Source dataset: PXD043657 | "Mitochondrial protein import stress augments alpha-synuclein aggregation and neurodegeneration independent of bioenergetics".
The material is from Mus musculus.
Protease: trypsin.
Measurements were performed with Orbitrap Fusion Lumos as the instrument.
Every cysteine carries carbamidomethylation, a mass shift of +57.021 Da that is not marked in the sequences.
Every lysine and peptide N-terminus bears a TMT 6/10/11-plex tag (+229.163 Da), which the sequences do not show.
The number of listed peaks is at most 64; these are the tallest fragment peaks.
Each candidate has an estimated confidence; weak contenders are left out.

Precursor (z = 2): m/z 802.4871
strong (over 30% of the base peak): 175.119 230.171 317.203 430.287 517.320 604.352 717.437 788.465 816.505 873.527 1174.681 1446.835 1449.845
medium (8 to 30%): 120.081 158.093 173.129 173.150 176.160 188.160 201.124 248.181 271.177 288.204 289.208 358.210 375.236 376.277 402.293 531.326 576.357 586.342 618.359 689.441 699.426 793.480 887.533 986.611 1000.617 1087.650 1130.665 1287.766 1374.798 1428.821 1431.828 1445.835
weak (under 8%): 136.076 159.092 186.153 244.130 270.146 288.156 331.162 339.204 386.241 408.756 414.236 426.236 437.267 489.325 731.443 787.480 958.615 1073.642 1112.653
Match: SLSSIVGLSGVSLR
Certainty: 0.99
Modified residues: only the fixed ones
Molecular formula: C67[13C]4H127N18[15N]O22
Calculated monoisotopic mass: 1602.9508 Da
Explained intensity: 77%
Bond coverage: 13 of 13
Source protein: Voltage-gated potassium channel KCNC3 (Kcnc3, Q63959)
Taxon: Mus musculus
Residues the ladder does not order: none
Annotation:
158.093	y1-NH3
173.129	internal LS-CO
175.119	y1
201.124	internal LS
230.171	intact tag
244.130	internal SGV
270.146	internal LSS-H2O
271.177	y2-NH3
288.156	internal LSS
288.204	y2
289.208	a1
317.203	b1
331.162	internal SGVS
358.210	y3-NH3
375.236	y3
402.293	a2
430.287	b2
489.325	a3
517.320	b3
531.326	y5
576.357	a4
586.342	b4-H2O
604.352	b4
618.359	y6
689.441	a5
699.426	b5-H2O
717.437	b5
731.443	y7
788.465	y8
793.480	precursor-H2O^2
816.505	b6
873.527	b7
887.533	y9
958.615	a8
986.611	b8
1000.617	y10
1073.642	b9
1087.650	y11
1112.653	b10-H2O
1130.665	b10
1174.681	y12
1287.766	y13